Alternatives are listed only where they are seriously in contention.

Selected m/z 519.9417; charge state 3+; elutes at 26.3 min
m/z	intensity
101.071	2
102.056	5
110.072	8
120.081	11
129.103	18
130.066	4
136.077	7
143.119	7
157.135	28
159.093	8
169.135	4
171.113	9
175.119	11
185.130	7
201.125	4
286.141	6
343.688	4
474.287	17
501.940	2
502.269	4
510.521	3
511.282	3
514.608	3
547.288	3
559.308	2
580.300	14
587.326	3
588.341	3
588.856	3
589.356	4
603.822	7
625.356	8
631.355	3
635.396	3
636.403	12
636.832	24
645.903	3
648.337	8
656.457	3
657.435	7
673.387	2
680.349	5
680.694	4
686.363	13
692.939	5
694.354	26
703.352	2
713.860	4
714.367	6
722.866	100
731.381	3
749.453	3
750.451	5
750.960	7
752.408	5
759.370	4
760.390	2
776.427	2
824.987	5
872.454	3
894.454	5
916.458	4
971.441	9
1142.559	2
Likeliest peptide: LGDLSRTEPDWLR
Reliability: confident, 99%
Mods: none | Theoretical neutral mass: 1556.7947 Da | Matched intensity: 52% | Protein match: Selenium-dependent hydroxylase accessory protein YqeC (DEACI_0990, A0A8S0W256) | Protein's organism: Acididesulfobacillus acetoxydans | Neutral mass: 1556.803 Da | Order not fixed by the main ion series: S5-R6, T7-E8, P9-D10, W11-L12
Peak assignments: 102.056 (immonium E) | 143.119 (a2) | 159.093 (immonium W) | 171.113 (b2) | 175.119 (y1) | 201.125 (internal-LS) | 286.141 (b3) | 343.688 (y5++) | 474.287 (y3) | 580.300 (y9++) | 636.832 (y10++) | 686.363 (y5) | 694.354 (y11++) | 713.860 (y12-H2O++) | 714.367 (y12-H2O++ isotope) | 722.866 (y12++) | 872.454 (b8) | 916.458 (y7) | 1142.559 (y9-NH3)

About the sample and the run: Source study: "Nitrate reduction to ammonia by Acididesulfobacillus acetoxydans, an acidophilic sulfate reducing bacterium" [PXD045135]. The sample originates from Acididesulfobacillus acetoxydans. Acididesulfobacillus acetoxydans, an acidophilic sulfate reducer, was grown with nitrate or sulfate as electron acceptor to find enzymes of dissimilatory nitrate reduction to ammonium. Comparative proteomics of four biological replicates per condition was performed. Conditions of this sample: strain: DSM 29876; material: cells; medium: anoxic basal medium with glycerol and yeast extract; time: mid-exponential phase; treatment: sulfate as electron acceptor (20 mM sulfate). The proteins underwent trypsin digestion. Acquisition details: instrument Orbitrap Exploris 480, fragmentation HCD.